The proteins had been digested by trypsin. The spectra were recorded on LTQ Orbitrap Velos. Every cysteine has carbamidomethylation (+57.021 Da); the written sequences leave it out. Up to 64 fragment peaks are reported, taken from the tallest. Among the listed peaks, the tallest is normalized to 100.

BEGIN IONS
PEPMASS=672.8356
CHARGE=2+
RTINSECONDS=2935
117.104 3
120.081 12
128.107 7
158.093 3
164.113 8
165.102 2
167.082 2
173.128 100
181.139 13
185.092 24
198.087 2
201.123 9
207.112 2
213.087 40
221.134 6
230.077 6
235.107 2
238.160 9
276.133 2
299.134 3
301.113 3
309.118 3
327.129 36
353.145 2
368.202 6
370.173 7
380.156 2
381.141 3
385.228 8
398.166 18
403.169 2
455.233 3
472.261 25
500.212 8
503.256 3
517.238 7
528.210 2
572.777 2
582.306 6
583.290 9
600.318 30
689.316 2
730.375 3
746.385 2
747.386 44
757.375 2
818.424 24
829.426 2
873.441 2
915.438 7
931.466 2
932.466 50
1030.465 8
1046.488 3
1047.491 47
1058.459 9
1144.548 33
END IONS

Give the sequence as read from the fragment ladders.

The precursor m/z of 672.8356 at charge 2+ translates to a neutral mass of 1343.657 Da.

y ladder from the C-terminus, baseline water + proton = 19.018:
y1 181.139: +162.121 = R(+6.02)
y2 238.160: +57.021 = G
y3 385.228: +147.068 = F
y4 472.261: +87.033 = S
y5 600.318: +128.057 = Q
y6 747.386: +147.068 = F
y7 818.424: +71.038 = A
y8 932.466: +114.042 = N
y9 1047.491: +115.025 = D
y10 1144.548: +97.057 = P
Going from the last y ion to the whole peptide (MH+): 200.12 = maybe L/I + S, or T + V; order not shown

From these steps alone: <200.12>PDNAFQSFGR[Label:13C(6)].

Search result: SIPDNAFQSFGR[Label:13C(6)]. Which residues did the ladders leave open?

200.12 Da is SI, whose residues add up to 200.116.
Whole peptide: calculated 1343.657 Da, measured 1343.657.

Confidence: very strong
Assignments:
181.139,y1
238.160,y2
385.228,y3
472.261,y4
600.318,y5
747.386,y6
818.424,y7
932.466,y8
1047.491,y9
1144.548,y10
572.777,y10++
201.123,b2
164.113,y1-NH3
221.134,y2-NH3
368.202,y3-NH3
455.233,y4-NH3
582.306,y5-H2O
583.290,y5-NH3
915.438,y8-NH3
1030.465,y9-NH3
173.128,a2
185.092,PD-CO internal
207.112,SF-CO internal
213.087,PD internal
230.077,DN internal
235.107,SF internal
276.133,FQ internal
301.113,DNA internal
327.129,PDN internal
398.166,PDNA internal
120.081,immonium F